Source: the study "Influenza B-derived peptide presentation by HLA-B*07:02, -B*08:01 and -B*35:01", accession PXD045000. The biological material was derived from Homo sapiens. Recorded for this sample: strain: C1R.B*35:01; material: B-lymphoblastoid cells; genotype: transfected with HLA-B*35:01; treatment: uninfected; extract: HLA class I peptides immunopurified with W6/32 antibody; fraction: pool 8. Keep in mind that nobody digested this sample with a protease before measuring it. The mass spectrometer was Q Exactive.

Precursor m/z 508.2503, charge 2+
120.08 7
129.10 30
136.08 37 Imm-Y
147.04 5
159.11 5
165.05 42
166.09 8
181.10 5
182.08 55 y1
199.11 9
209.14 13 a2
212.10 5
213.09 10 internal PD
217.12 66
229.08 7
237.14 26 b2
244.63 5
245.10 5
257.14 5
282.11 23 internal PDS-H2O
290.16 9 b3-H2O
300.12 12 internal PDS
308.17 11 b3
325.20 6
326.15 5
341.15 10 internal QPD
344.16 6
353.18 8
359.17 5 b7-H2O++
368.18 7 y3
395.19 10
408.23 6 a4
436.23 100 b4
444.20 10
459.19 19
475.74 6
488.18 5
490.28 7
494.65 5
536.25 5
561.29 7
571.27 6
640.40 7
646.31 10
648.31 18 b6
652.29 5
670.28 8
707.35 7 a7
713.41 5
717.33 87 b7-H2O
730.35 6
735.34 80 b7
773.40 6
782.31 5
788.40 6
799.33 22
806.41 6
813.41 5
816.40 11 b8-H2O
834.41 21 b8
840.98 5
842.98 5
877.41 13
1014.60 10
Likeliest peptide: HVAQPDSVY (prob. 99%)
Modifications: none
Molecular formula: C45H66N12O15
Matched intensity: 56%
Cleavages seen: 6 of 8
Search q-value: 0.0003
From protein: Death-inducer obliterator 1 (DIDO1, Q9BTC0)
Position in protein: 404-412
Taxon: Homo sapiens
Measured neutral mass: 1014.486 Da
Further peaks fit a co-eluting peptide: M(ox)PVDPNEPT, 2+, precursor 508.23. Ions: y2 217.12, b2 245.10, b3 344.16, b4 459.19, b6 670.28, b7 799.33